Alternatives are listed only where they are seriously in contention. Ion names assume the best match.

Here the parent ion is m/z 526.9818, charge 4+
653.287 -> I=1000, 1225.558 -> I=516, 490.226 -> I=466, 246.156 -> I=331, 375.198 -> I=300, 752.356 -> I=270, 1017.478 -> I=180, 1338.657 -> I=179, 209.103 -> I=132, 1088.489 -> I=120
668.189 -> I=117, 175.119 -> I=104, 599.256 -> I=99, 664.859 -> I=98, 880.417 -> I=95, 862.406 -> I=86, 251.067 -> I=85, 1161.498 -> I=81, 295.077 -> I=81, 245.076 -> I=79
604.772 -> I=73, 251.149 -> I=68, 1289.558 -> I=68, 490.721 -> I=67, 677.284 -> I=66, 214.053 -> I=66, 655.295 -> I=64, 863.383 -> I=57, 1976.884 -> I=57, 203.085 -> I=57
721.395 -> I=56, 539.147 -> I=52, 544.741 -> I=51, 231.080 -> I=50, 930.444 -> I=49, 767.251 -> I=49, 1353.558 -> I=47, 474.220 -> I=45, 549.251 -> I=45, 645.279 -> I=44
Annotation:
y1	175.119
int HA	209.103
b2-CH4SO	231.080
int ED	245.076
y2	246.156
int IH	251.149
b2	295.077
y3	375.198
int HAHQ	474.220
y4	490.226
b4	539.147
y10-NH3++	604.772
y5	653.287
b5	668.189
b11++	677.284
y6	752.356
b6	767.251
y7-H2O	862.406
y7-NH3	863.383
y7	880.417
y8	1017.478
b10-CH4SO	1161.498
y10	1225.558
b11-CH4SO	1289.558
y11	1338.657
b11	1353.558
Proposed sequence: M[Oxidation]M[Oxidation]EDEVIHAHQVYDEAR (prob. 99%)
Modified residues: oxidation on M1 and oxidation on M2
Elemental formula: C87H133N25O32S2
Precursor mass error: -0.4 ppm
Bonds covered: 13 of 16
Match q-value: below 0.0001
Source protein: BTB domain-containing protein (SMACR_09026, A0A8S9A1X6)

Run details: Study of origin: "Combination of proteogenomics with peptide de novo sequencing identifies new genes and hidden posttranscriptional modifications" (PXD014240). Taxonomy: Sordaria macrospora. Recorded for this sample: strain: R19027 (wild type); genotype: wild type; genome: PRJNA391581; material: mycelium; time: 7 days; medium: BMM liquid medium; method: trypsin digestion, pH 8. Peptides were produced with trypsin as the protease.